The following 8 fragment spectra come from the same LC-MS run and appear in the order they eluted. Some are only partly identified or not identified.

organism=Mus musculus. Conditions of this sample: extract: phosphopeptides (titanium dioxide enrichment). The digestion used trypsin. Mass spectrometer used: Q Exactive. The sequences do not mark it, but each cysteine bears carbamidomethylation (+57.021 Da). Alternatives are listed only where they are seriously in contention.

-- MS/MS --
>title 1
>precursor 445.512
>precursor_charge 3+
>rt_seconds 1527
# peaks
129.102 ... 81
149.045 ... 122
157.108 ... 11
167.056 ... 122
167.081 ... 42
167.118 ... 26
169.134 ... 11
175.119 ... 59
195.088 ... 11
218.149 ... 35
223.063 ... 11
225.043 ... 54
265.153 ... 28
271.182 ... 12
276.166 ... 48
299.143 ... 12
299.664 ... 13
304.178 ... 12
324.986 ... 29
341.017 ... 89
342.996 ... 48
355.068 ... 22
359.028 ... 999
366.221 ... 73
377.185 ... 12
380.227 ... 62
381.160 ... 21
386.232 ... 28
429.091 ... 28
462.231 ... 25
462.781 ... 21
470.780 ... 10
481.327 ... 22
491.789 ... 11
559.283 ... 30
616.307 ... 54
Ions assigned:
175.119 → y1
276.166 → y2
462.231 → y4
559.283 → y5
616.307 → y6
377.185 → y7++
157.108 → y1-H2O
Suggested sequence: EMS(ph)PGHGPGETR, probable
Calculated mass: 1333.5122 Da; Species: Mus musculus

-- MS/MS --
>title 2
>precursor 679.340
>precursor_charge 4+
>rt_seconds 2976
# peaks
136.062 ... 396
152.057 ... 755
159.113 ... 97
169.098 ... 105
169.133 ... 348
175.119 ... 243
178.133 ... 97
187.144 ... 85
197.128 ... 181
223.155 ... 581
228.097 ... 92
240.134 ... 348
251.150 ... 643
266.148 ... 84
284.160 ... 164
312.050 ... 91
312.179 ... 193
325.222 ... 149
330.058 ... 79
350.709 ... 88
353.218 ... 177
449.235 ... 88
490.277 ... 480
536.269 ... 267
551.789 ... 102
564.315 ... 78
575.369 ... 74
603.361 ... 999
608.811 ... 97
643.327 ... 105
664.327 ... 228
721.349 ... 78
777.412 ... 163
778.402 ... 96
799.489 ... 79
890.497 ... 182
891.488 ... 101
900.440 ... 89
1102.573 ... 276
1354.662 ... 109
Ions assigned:
175.119 → y1
312.179 → y2
449.235 → y3
536.269 → y4
664.327 → y5
777.412 → y6
890.497 → y7
1102.573 → y9
551.789 → y9++
608.811 → y10++
251.150 → b2
490.277 → b5
603.361 → b6
350.709 → b7++
799.489 → b8
643.327 → y11-H3PO4++
223.155 → a2
575.369 → a6
169.098 → int(PA)
169.133 → int(PV-CO)
197.128 → int(PV)
240.134 → int(PAA)
266.148 → int(PVS-H2O)
284.160 → int(PVS)
353.218 → int(IPAA)
Suggested sequence: HIPAALPVSGTLSSS(ph)NPDLLQSHHR, uncertain; alternatively HIPAALPVSGTLS(ph)SSNPDLLQSHHR, outside chance; alternatively HIPAALPVS(ph)GTLSSSNPDLLQSHHR, outside chance; alternatively HIPAALPVSGT(ph)LSSSNPDLLQSHHR, outside chance
Positional isomers that this scan does not fully resolve.
Species: Mus musculus

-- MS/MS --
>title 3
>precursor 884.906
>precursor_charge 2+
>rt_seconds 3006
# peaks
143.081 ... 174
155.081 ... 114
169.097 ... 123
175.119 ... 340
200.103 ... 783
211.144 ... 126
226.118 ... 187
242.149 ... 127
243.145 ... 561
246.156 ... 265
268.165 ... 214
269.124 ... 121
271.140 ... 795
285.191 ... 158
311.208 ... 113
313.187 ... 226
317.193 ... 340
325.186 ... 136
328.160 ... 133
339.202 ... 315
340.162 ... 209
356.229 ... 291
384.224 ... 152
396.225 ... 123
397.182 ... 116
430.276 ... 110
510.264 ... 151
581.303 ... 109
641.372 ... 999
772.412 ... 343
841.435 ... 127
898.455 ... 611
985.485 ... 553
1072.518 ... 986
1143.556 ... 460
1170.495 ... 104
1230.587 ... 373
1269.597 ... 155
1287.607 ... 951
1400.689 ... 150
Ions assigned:
175.119 → y1
246.156 → y2
317.193 → y3
430.276 → y4
641.372 → y6
772.412 → y7
1170.495 → y11
143.081 → b2
200.103 → b3
271.140 → b4
384.224 → b5
841.435 → y8-H3PO4
898.455 → y9-H3PO4
985.485 → y10-H3PO4
1072.518 → y11-H3PO4
1143.556 → y12-H3PO4
1230.587 → y13-H3PO4
1287.607 → y14-H3PO4
1400.689 → y15-H3PO4
510.264 → b7-H2O
581.303 → b8-H2O
243.145 → a4
356.229 → a5
242.149 → int(GAL)
313.187 → int(AGAL)
325.186 → int(PNL)
396.225 → int(PNLA)
Suggested sequence: AAGALGSASSGS(ph)MPNLAAR, secure
Calculated mass: 1767.7975 Da; Species: Mus musculus

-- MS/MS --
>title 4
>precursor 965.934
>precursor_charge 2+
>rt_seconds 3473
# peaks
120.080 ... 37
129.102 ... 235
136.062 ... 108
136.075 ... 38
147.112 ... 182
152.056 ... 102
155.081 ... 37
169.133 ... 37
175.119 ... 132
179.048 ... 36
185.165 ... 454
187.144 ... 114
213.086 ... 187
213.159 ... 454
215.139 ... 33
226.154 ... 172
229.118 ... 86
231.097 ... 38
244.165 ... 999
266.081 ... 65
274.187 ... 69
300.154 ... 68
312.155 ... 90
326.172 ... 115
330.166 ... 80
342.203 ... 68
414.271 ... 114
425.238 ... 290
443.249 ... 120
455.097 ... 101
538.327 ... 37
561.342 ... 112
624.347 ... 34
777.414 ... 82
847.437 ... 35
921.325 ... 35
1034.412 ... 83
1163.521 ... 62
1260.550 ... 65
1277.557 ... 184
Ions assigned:
147.112 → y1
244.165 → y2
414.271 → y4
561.342 → y5
777.414 → y7
213.159 → b2
342.203 → b3
443.249 → b4
129.102 → y1-H2O
226.154 → y2-H2O
1163.521 → y11-H3PO4
1277.557 → y12-H3PO4
425.238 → b4-H2O
538.327 → b5-H2O
185.165 → a2
187.144 → int(TI-CO)
213.086 → int(ET-H2O)
215.139 → int(TI)
229.118 → int(VE)
231.097 → int(ET)
312.155 → int(VET-H2O)
330.166 → int(VET)
120.080 → imm F
Suggested sequence: IVETINS(ph)DSDSEFGIPK, uncertain; alternatively IVETINSDS(ph)DSEFGIPK, uncertain
Positional isomers that this scan does not fully resolve.
Species: Mus musculus

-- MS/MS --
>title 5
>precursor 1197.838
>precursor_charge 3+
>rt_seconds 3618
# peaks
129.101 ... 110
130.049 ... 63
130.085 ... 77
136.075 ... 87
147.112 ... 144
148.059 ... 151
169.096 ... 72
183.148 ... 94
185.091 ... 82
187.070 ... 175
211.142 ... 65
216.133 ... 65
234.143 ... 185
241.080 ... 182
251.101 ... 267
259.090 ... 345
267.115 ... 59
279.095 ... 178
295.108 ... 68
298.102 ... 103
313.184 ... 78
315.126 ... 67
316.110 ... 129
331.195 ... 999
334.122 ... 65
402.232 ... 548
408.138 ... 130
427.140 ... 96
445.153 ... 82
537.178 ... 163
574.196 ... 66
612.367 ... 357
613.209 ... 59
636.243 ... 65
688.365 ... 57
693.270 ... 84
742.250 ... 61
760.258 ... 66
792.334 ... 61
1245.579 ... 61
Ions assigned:
147.112 → y1
234.143 → y2
331.195 → y3
402.232 → y4
612.367 → y6
295.108 → b2
129.101 → y1-H2O
130.085 → y1-NH3
216.133 → y2-H2O
313.184 → y3-H2O
267.115 → a2
169.096 → int(AP)
183.148 → int(PI-CO)
185.091 → int(PS)
211.142 → int(PI)
241.080 → int(EE-H2O)
251.101 → int(YD-CO)
259.090 → int(EE)
279.095 → int(YD)
315.126 → int(AEN)
408.138 → int(EYD)
136.075 → imm Y
Suggested sequence: YMAENPTAGVVQEEEEDNLEYDS(ph)DGNPIAPSK, uncertain

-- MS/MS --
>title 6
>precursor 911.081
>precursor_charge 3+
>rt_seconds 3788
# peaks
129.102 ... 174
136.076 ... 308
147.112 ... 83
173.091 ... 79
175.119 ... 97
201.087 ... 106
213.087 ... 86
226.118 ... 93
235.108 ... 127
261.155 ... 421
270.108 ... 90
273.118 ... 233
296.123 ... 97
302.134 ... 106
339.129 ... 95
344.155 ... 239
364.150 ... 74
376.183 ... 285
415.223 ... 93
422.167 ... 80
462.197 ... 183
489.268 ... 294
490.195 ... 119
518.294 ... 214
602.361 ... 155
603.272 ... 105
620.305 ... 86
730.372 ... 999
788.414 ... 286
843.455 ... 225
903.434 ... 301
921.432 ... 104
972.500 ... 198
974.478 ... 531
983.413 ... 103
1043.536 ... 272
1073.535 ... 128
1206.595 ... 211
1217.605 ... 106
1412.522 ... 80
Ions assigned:
147.112 → y1
261.155 → y2
376.183 → y3
489.268 → y4
602.361 → y5
788.414 → y7
903.434 → y8
974.478 → y9
1073.535 → y10
1217.605 → y12
273.118 → b3
344.155 → b4
620.305 → b6
921.432 → b9
129.102 → y1-H2O
490.195 → b5-NH3
603.272 → b6-NH3
173.091 → int(TA)
201.087 → int(AE)
213.087 → int(PD)
235.108 → int(AY)
270.108 → int(PDG)
302.134 → int(TAE)
136.076 → imm Y
Suggested sequence: TGNAYLTAELST(ph)PDGSVADGEILDNK, uncertain; alternatively TGNAYLTAELS(ph)TPDGSVADGEILDNK, outside chance
Positional isomers that this scan does not fully resolve.

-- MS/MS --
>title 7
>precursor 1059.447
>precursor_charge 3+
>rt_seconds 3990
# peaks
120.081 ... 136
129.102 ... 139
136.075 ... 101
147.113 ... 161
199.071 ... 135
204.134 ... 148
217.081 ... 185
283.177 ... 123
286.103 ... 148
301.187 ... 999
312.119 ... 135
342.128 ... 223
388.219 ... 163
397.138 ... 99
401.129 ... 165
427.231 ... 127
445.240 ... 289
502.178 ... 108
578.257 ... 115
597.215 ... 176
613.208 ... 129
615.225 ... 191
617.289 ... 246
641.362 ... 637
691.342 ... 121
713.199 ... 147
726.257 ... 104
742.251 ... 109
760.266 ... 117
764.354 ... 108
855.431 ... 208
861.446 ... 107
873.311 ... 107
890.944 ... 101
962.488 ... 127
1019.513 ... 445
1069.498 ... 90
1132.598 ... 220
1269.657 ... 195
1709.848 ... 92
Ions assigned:
147.113 → y1
204.134 → y2
301.187 → y3
388.219 → y4
445.240 → y5
641.362 → y7
861.446 → y9
962.488 → y10
1019.513 → y11
1132.598 → y12
1269.657 → y13
1709.848 → y17
855.431 → y17++
890.944 → y18++
713.199 → b6
129.102 → y1-H2O
283.177 → y3-H2O
427.231 → y5-H2O
312.119 → b3-H3PO4
615.225 → b6-H3PO4
873.311 → b8-H3PO4
199.071 → int(ES-H2O)
217.081 → int(ES)
342.128 → int(PED)
578.257 → int(PEDVH)
691.342 → int(PEDVHL)
120.081 → imm F
136.075 → imm Y
Suggested sequence: (ac)-AS(ph)ESDTEEFYDAPEDVHLGTGYPVGSPGK, uncertain; alternatively (ac)-ASES(ph)DTEEFYDAPEDVHLGTGYPVGSPGK, outside chance; alternatively (ac)-ASESDT(ph)EEFYDAPEDVHLGTGYPVGSPGK, outside chance
Positional isomers that this scan does not fully resolve.
Species: Mus musculus

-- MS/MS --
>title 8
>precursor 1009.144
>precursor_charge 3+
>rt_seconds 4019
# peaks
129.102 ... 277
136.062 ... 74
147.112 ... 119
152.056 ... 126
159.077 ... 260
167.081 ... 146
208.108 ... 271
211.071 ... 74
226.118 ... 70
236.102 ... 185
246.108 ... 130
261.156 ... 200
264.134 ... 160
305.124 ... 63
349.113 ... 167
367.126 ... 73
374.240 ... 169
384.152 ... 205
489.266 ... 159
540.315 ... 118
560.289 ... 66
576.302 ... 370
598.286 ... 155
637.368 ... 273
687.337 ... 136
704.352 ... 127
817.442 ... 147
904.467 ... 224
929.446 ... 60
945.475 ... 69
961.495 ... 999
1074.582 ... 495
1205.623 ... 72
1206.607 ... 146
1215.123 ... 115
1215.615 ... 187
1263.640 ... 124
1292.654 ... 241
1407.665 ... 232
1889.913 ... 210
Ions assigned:
147.112 → y1
261.156 → y2
374.240 → y3
489.266 → y4
576.302 → y5
704.352 → y6
817.442 → y7
904.467 → y8
961.495 → y9
1074.582 → y10
1205.623 → y11
1292.654 → y12
1407.665 → y13
1889.913 → y18
945.475 → y18++
1215.123 → y24++
1263.640 → y25++
159.077 → b2
246.108 → b3
129.102 → y1-H2O
687.337 → y6-NH3
1206.607 → y24-NH3++
540.315 → int(PGGLSK)
598.286 → int(PGSQLD)
1215.615 → y24++ M+1
Suggested sequence: TGSSS(ph)PPGGLSKPGSQLDSMLGSLQSDLNK, favoured; alternatively TGSS(ph)SPPGGLSKPGSQLDSMLGSLQSDLNK, outside chance
Positional isomers that this scan does not fully resolve.
Species: Mus musculus